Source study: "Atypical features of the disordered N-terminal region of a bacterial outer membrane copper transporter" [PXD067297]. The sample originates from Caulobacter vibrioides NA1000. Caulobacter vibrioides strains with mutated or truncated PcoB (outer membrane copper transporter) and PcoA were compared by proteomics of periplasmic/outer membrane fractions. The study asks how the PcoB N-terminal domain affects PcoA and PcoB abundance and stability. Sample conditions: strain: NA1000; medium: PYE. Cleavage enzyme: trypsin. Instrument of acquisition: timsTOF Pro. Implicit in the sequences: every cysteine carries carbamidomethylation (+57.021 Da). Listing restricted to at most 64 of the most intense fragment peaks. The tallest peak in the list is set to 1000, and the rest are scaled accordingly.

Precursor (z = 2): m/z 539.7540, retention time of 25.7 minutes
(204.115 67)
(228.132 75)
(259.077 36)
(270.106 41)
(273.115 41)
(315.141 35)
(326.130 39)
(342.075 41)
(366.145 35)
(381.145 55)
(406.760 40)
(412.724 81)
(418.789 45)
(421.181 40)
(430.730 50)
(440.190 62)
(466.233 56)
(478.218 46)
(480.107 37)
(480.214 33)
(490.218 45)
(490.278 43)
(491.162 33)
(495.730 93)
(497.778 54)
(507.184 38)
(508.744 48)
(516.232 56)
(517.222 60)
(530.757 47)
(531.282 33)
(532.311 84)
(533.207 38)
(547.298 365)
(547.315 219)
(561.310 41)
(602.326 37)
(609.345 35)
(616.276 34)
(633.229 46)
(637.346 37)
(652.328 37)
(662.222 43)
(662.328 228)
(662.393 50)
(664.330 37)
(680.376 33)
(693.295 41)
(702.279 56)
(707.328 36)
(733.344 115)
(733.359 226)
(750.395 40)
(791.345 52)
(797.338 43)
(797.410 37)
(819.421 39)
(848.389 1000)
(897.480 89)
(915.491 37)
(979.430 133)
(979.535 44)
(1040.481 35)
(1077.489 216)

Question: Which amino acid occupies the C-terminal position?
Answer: R = arginine.

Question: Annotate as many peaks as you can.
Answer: 490.278 y4 | 547.298 y5 | 662.328 y6 | 733.359 y7 | 848.389 y8 | 979.430 y9 | 490.218 y9^2

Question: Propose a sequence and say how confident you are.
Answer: {"VMDADGAMLR": 0.99}

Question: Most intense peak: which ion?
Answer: Peak at m/z 848.389, assigned y8: the last 8 residues (DADGAMLR), charge 1+.